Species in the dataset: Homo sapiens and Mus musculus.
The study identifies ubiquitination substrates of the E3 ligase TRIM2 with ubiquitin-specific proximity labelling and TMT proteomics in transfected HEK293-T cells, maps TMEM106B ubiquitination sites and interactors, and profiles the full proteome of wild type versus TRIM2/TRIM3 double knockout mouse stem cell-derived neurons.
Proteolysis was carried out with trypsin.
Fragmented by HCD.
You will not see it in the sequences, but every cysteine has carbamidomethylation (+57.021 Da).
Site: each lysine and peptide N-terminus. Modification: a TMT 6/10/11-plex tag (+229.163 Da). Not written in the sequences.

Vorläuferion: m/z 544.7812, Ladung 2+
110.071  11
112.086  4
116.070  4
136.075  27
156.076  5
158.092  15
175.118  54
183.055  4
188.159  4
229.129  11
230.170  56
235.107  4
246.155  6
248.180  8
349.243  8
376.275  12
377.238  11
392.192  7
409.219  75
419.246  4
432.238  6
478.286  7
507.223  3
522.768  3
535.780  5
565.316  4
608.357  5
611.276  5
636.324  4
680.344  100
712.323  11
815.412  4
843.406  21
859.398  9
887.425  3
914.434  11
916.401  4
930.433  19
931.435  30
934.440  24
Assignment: FTSDYAR (99%)
Mods: only the fixed ones | Formula: C46[13C]4H74N11[15N]O15 | Precursor error: -2.1 ppm | Explained intensity: 72% | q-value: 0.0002 | Precursor neutral mass: 1087.548 Da | Residues the ladder does not order: none
What each peak is: 112.086 imm(R-17), 136.075 imm(Y), 158.092 y1-17, 175.118 y1, 229.129 y2-17, 230.170 intact tag, 235.107 internal YA, 246.155 y2, 349.243 a1, 377.238 b1, 392.192 y3-17, 409.219 y3, 478.286 b2, 507.223 y4-17, 535.780 prec-18^2, 565.316 b3, 611.276 y5, 680.344 b4, 712.323 y6, 815.412 a5, 843.406 b5